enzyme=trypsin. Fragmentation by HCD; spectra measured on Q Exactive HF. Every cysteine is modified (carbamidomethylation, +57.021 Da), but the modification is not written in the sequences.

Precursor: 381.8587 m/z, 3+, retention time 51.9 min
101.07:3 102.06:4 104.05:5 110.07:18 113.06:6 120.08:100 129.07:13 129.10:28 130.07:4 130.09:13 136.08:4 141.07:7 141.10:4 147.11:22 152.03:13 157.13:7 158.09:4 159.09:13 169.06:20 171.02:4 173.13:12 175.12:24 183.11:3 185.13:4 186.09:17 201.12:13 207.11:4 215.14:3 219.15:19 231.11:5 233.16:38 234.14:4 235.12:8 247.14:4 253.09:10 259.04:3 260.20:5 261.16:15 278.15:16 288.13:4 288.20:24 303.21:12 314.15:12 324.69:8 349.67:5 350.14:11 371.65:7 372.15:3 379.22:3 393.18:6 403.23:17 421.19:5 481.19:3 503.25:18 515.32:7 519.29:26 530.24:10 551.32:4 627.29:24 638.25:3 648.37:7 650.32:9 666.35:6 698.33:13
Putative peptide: GQFLAPHDMK
How sure: 0.99
Also possible: none found
Elemental formula: C51H78N14O14S; Theoretical neutral mass: 1142.5543 Da; Precursor mass error: +0.0 ppm; Observed mass: 1142.554 Da
Ion assignments:
120.08 Imm-F
129.10 y1-H2O
627.29 y5
147.11 y1
169.06 b2-NH3
110.07 Imm-H
186.09 b2
278.15 y2
698.33 y6
130.09 y1-NH3
314.15 y5²⁺
350.14 int(PHD)
530.24 y4
393.18 y3
104.05 Imm-M
349.67 y6²⁺
158.09 a2
101.07 Imm-Q
481.19 int(PHDM)